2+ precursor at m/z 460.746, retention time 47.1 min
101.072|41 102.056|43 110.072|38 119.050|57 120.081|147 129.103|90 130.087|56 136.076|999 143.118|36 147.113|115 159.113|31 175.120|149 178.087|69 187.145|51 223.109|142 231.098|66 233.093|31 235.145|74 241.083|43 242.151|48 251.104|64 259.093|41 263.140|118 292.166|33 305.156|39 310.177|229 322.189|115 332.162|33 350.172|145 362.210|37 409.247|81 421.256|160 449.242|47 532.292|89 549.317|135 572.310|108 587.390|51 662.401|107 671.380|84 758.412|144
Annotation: 175.120 -> y1+ +R, 322.189 -> y2+ +F, 421.256 -> y3+ +V, 549.317 -> y4+ +Q, 662.401 -> y5+ +L, 259.093 -> b2+ +EE, 532.292 -> y4-NH3+, 241.083 -> b2-H2O+, 102.056 -> a1+, 231.098 -> a2+, 101.072 -> immonium Q, 120.081 -> immonium F
Possible identities:
1. EELQVFR: 0.99
Bond coverage: 5 of 6; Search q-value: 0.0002; Observed mass: 919.477 Da; Stretches of unproven order: none

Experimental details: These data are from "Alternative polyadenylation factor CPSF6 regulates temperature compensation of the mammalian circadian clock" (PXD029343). The biological material was derived from Homo sapiens. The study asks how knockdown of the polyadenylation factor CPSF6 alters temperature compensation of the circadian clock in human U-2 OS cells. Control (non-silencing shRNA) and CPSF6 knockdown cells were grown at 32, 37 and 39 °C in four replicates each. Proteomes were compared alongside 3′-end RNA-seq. Conditions of this sample: strain: U-2 OS; material: cells. Enzyme: trypsin. Setup: Q Exactive HF, HCD.